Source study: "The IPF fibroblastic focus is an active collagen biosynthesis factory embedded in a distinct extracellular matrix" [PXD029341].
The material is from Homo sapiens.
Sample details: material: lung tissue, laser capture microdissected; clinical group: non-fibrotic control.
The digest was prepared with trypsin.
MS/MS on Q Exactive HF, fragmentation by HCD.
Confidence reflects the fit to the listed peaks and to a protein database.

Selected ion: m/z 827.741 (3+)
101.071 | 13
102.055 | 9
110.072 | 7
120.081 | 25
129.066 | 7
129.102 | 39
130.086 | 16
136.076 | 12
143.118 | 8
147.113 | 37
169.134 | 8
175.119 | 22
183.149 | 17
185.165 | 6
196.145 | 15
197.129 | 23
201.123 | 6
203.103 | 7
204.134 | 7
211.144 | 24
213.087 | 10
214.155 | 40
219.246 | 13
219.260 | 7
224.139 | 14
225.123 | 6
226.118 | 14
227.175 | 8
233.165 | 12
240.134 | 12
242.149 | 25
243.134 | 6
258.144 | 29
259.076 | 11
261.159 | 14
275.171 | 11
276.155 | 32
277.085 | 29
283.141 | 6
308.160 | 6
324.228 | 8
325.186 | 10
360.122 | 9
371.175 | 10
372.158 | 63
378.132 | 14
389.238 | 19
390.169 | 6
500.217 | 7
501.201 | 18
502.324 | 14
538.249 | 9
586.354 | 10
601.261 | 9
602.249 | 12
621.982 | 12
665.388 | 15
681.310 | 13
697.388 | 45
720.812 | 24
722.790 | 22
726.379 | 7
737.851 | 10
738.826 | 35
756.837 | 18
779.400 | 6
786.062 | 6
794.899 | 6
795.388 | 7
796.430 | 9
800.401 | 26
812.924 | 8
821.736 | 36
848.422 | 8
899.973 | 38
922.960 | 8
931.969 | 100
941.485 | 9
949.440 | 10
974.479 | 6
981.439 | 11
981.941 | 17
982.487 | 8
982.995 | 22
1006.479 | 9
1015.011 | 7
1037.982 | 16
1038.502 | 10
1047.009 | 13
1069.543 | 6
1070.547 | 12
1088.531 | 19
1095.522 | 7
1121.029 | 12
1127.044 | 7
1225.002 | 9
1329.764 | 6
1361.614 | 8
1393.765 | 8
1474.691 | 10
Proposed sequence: QLM(+15.99)ETPANEM(+15.99)TPTRFAEIIEK
Reliability: high
Chemical formula: C106H173N27O37S2
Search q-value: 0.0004
Residues the ladder does not order: Q1-L2, P6-E9, M10-E17
Labelled peaks: 101.071 -> a1, 102.055 -> imm E, 120.081 -> imm F, 129.102 -> y1-H2O, 130.086 -> y1-NH3, 147.113 -> y1, 214.155 -> a2, 224.139 -> b2-H2O, 225.123 -> b2-NH3, 227.175 -> int II, 242.149 -> b2, 243.134 -> int EI, 258.144 -> y2-H2O, 259.076 -> int M(+15.99)E-H2O, 276.155 -> y2, 277.085 -> int M(+15.99)E, 283.141 -> int PAN, 325.186 -> b3-CH4SO, 360.122 -> int M(+15.99)ET-H2O, 371.175 -> b3-H2O, 372.158 -> b3-NH3, 378.132 -> int M(+15.99)ET, 389.238 -> y3, 390.169 -> int LM(+15.99)E, 500.217 -> b4-H2O, 501.201 -> b4-NH3, 502.324 -> y4, 601.261 -> b5-H2O, 602.249 -> b5-NH3, 726.379 -> y12^2, 821.736 -> parent-H2O^3, 899.973 -> y16-CH4SO^2, 922.960 -> y16-H2O^2, 931.969 -> y16^2, 981.439 -> b17-H2O^2, 981.941 -> b17-NH3^2, 982.487 -> y17^2, 1015.011 -> y18-CH4SO^2, 1037.982 -> b18-H2O^2, 1038.502 -> y18-NH3^2, 1047.009 -> y18^2
Probably mixed in: LFPLIQAM(+15.99)HPTLAGK (2+, m/z 826.97): 204.134 -> y2, 261.159 -> b2, 275.171 -> y3, 586.354 -> y6, 941.485 -> y9, 1069.543 -> y10